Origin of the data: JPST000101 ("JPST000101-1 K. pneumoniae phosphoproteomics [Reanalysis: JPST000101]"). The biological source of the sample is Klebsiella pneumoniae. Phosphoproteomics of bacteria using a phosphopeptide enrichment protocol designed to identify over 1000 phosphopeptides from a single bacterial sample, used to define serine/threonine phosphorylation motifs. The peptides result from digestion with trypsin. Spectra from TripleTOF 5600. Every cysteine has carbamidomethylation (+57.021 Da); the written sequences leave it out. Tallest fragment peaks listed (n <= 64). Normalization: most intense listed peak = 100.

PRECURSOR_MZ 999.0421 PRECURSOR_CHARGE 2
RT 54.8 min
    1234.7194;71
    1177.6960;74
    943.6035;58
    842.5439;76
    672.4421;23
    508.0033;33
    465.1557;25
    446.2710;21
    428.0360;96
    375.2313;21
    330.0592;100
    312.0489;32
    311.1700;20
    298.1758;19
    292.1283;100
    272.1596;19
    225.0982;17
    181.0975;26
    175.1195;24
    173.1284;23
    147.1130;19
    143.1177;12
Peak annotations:
175.1195  y1
272.1596  int(TGI)
292.1283  b2
375.2313  y3
446.2710  y4
672.4421  y6
842.5439  y8
943.6035  y9
1177.6960  y11
1234.7194  y12
Rank 1: YQLTEQGPHTGIIIASLR 99%
Theoretical neutral mass: 1996.0742 Da
Error: -2.3 ppm
Share of listed intensity explained: 54%
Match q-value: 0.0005
Organism: Klebsiella pneumoniae
Order not shown by the fragments: Y1-Q2, L3-Q6, P8-H9, G11-I12, S16-L17